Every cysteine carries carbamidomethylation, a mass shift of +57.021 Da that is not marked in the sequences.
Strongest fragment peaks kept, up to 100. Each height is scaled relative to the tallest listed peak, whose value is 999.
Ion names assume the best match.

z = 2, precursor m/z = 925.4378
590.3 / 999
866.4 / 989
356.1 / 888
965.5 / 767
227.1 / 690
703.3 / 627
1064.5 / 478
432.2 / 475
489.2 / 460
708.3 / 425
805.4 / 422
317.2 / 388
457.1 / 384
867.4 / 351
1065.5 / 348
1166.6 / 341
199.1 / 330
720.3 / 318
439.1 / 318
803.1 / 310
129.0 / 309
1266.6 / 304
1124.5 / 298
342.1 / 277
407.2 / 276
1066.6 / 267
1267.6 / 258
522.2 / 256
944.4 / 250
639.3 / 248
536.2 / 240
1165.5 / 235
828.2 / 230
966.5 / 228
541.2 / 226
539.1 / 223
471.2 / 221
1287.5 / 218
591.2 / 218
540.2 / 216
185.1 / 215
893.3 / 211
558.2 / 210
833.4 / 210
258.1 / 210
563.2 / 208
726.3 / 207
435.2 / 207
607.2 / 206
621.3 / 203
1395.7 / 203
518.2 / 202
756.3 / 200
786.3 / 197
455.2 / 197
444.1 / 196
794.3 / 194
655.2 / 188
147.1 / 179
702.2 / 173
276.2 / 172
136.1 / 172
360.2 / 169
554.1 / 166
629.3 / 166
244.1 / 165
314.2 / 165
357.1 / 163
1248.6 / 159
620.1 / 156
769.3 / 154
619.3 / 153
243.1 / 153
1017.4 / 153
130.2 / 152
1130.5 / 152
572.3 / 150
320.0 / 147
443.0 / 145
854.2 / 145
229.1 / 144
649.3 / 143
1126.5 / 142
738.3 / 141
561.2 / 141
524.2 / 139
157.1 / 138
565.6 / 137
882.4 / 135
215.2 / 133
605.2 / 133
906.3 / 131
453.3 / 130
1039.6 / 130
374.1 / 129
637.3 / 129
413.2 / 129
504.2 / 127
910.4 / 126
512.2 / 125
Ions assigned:
ion	m/z
y1 +K	147.1
y2 +E	276.2
y3 +M	407.2
y4 +E	536.2
y5 +L	649.3
y6 +A	720.3
y7 +I	833.4
y9 +YQ	1124.5
y10 +Y	1287.5
b3 +FGD	320.0
b4 +D	435.2
b5 +K	563.2
b6 +Y	726.3
b8 +YQ	1017.4
b9 +I	1130.5
y1-H2O	129.0
y2-H2O	258.1
y4-H2O	518.2
b6-H2O or y11^2	708.3
Y immonium	136.1
Possible identities: {"FGDDKYYQIALEMEK": "very strong"}
Mods: none; Formula: C84H124N18O27S; Monoisotopic mass: 1848.8604 Da; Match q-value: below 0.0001; Source protein: Citrate synthase (Tery_1580, Q115G4); Protein positions: 287-301; Neutral mass: 1848.861 Da

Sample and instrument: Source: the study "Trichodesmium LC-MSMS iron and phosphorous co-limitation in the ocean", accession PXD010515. Species: Trichodesmium erythraeum IMS101. Trichodesmium erythraeum IMS101 was grown under replete, iron-limited, phosphorus-limited and Fe/P co-limited conditions. Cell lines had been selected under 380 or 750 ppm CO2 for about 7 years. The study compares label-free proteomes across nutrient and CO2 treatments with three biological replicates each. Conditions of this sample: strain: IMS101. Cleavage enzyme: trypsin. The mass spectrometer was Orbitrap Fusion. Fragment masses are of low resolution, good to about 0.5 m/z.